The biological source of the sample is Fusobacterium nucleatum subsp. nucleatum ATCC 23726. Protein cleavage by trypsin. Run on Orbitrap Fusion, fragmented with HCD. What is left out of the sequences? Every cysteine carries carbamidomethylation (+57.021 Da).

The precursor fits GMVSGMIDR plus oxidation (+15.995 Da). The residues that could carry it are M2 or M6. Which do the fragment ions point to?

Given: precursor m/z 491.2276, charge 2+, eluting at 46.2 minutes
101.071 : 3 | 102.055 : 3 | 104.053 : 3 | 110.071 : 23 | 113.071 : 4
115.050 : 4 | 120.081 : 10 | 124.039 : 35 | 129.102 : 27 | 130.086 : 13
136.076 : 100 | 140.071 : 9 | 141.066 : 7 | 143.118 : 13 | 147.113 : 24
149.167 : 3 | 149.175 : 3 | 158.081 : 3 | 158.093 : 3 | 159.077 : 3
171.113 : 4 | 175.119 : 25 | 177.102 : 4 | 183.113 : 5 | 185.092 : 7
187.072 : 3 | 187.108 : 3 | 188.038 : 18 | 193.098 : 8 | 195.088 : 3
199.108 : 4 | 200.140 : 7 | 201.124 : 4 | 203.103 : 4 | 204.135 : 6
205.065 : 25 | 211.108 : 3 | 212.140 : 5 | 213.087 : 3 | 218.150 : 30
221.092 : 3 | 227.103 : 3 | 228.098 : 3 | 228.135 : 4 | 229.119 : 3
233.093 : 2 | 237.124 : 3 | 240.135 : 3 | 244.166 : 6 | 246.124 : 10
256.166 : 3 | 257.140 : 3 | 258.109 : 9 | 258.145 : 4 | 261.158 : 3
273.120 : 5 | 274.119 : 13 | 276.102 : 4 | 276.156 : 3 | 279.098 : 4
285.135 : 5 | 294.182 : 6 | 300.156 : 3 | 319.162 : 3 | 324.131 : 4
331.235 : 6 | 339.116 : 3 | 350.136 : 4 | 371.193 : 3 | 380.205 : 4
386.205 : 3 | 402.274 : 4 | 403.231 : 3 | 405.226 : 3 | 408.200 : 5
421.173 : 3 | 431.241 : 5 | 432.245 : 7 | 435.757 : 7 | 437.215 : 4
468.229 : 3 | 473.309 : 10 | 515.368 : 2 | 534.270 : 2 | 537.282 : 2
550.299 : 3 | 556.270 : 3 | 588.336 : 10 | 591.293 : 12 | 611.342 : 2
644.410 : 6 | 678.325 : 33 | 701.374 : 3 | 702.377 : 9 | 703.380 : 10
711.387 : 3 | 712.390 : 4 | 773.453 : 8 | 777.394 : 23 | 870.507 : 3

It sits on M2: GM(+15.99)VSGMIDR. There is a fit between b2 at 205.065, y6 at 678.325 and y7 at 777.394 and M2, and none between b2 at 205.065, y6 at 678.325 and y7 at 777.394 and M6.

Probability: 99%
Annotation: [(104.053, "immonium M"), (141.066, "b2-64"), (158.093, "y1-17"), (175.119, "y1"), (205.065, "b2"), (240.135, "b3-64"), (273.120, "y2-17"), (386.205, "y3-17"), (403.231, "y3"), (534.270, "y4"), (591.293, "y5"), (678.325, "y6"), (777.394, "y7")]
Further peaks fit a co-eluting peptide: ETYDAALAK (2+, m/z 491.25): y1 147.113, y2 218.150, y3 331.235, y4 402.274, y5 473.309, y6 588.336